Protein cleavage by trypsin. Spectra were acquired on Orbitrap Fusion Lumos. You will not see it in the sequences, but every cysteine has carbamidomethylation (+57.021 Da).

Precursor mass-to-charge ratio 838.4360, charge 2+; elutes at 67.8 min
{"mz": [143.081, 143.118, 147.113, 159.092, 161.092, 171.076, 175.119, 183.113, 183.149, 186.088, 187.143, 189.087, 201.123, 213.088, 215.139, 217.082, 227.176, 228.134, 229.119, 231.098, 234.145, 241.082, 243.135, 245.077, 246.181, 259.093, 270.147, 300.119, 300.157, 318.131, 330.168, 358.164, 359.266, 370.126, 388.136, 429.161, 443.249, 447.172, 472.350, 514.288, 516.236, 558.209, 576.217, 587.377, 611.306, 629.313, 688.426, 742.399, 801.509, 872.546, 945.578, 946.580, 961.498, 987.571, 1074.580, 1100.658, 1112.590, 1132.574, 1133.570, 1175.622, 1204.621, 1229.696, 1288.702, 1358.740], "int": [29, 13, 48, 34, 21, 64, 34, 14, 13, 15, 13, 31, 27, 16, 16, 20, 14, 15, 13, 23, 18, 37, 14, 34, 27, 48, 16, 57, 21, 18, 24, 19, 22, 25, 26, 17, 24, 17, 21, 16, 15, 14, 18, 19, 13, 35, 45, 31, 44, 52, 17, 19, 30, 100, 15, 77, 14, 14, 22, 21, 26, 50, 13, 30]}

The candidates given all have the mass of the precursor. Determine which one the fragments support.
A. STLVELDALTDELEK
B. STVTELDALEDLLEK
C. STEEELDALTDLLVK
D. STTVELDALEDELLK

Candidate C.

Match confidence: 99%
Ions assigned: y1 at 147.113, y2 at 246.181, y3 at 359.266, y4 at 472.350, y5 at 587.377, y6 at 688.426, y7 at 801.509, y8 at 872.546, y9 at 987.571, y10 at 1100.658, y11 at 1229.696, y12 at 1358.740, b2 at 189.087, b3 at 318.131, b4 at 447.172, b5 at 576.217, b2-H2O at 171.076, b3-H2O at 300.119, b4-H2O at 429.161, b5-H2O at 558.209, a2 at 161.092, internal LT-CO at 187.143, internal LD-CO at 201.123, internal TE-H2O at 213.088, internal LT at 215.139, internal TD at 217.082, internal LL at 227.176, internal LD at 229.119, internal TE at 231.098, internal EE-H2O at 241.082, internal EL at 243.135, internal EE at 259.093, internal LDA at 300.157, internal LTD at 330.168, internal ELD at 358.164, internal EEE-H2O at 370.126, internal EEE at 388.136, internal LTDL at 443.249